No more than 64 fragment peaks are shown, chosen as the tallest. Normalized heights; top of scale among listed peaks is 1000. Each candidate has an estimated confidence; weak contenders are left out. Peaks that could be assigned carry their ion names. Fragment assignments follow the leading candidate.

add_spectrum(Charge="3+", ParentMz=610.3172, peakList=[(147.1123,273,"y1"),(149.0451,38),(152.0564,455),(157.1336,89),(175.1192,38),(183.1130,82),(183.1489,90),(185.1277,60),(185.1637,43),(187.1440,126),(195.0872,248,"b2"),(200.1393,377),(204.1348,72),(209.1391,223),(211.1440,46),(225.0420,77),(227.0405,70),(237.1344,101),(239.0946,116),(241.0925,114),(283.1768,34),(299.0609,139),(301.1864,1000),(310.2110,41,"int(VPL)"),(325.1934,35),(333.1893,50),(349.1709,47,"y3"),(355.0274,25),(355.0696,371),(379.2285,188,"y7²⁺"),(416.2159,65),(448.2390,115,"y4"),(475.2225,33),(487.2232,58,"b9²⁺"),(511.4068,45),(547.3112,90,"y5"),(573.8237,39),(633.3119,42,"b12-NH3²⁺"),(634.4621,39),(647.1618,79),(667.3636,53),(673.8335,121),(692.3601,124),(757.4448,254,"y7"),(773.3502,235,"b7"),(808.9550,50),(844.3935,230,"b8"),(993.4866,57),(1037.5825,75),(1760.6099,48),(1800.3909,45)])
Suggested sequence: GHVIDQVAEVPLVVSDK and an aluminium ion in place of three protons (+23.958 Da), position not fixed by the fragments
Confidence in the match: 90%
Close rivals: n/a
Organism: Caenorhabditis elegans; Neutral mass: 1827.930 Da

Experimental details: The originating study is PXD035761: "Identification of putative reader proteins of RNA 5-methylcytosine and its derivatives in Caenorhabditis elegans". Source organism: Caenorhabditis elegans. Digestion of the proteins employed trypsin. Acquired on Q Exactive. Fragments with a clear isotope pattern were recalculated as singly charged ions.